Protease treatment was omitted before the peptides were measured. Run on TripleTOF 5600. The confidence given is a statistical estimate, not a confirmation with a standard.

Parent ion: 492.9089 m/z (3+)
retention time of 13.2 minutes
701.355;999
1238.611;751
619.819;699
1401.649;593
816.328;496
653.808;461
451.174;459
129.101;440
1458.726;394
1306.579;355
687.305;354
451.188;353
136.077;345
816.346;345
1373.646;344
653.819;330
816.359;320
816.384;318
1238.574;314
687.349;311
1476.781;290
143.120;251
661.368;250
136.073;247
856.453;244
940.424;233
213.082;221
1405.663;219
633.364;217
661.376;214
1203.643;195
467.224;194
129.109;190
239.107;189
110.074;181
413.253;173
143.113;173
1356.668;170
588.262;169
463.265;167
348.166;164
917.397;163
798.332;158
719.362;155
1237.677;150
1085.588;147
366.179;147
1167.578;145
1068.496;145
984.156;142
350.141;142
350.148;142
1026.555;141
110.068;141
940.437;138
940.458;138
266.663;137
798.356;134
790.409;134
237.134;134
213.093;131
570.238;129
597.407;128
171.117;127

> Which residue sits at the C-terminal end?
Glycine, G.

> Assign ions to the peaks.
239.11 (y2 +YG), 451.19 (y4 +PD), 588.26 (y5 +H), 687.31 (y6 +V), 816.35 (y7 +E), 917.40 (y8 +T), 1306.58 (y11 +KNF), 653.81 (y11(2+)), 1405.66 (y12 +V), 171.12 (b2 +AV), 413.25 (b4 +KN), 661.37 (b6 +FT), 790.41 (b7 +E), 1026.56 (b9 +VH), 1238.61 (b11 +PD), 619.82 (b11(2+)), 1401.65 (b12 +Y), 701.36 (b12(2+)), 570.24 (y5-18), 798.33 (y7-18), 143.12 (a2), 633.36 (a6), 237.13 (internal VH), 348.17 (internal EVH-18), 350.15 (internal HPD), 366.18 (internal EVH), 467.22 (internal TEVH), 110.07 (H immonium), 136.08 (Y immonium)

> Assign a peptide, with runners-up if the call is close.
AVKNFTEVHPDYG
Est. probability: 0.99

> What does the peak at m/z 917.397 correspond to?
The ion y8 gives the peak at m/z 917.397; it corresponds to the last 8 residues (TEVHPDYG), charge 1+.